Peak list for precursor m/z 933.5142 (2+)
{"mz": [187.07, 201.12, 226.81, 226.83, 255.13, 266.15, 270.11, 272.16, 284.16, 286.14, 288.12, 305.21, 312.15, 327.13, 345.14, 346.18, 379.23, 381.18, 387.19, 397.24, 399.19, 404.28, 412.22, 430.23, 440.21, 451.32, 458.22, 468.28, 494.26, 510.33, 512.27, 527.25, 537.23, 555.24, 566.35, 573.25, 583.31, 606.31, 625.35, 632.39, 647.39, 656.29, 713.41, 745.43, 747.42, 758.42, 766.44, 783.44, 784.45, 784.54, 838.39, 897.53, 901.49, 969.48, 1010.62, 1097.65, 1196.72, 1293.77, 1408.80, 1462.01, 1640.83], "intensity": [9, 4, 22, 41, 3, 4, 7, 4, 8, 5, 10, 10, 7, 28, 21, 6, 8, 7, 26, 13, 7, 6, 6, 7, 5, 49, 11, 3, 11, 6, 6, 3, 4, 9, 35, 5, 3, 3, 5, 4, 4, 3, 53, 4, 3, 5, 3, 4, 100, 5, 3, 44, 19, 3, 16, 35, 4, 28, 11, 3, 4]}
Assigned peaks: 784.45 (y4); 713.41 (y3); 451.32 (y1); 897.53 (y5); 1097.65 (y7); 566.35 (y2); 1293.77 (y9); 327.13 (b4-H2O); 387.19 (TGID internal); 345.14 (b4); 1010.62 (y6); 397.24 (PVSL internal); 458.22 (b5); 1408.80 (y10); 305.21 (tag ion); 288.12 (b3); 187.07 (b2); 555.24 (b6-H2O); 284.16 (PVS internal); 312.15 (DPV internal); 430.23 (a5); 270.11 (b3-H2O); 399.19 (DPVS internal); 510.33 (PVSLI internal); 286.14 (GID internal); 573.25 (b6); 440.21 (b5-H2O); 1196.72 (y8); 647.39 (y9^2); 272.16 (TGI internal); 266.15 (PVS-H2O internal); 201.12 (SL internal); 969.48 (b10); 838.39 (b9-H2O); 766.44 (y4-H2O)
Candidates:
- DATGIDPVSLIAFDK(tmtpro) [confident]
Modifications: a TMTpro tag on K15
Formula: C78[13C]7H137N17[15N]2O27
Theoretical neutral mass: 1865.0107 Da
Precursor mass error: +1.7 ppm
Intensity explained: 76%
Bond coverage: 13 of 14
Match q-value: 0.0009
Measured neutral mass: 1865.014 Da

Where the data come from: The protease here was trypsin. The spectra were recorded on Orbitrap Fusion Lumos.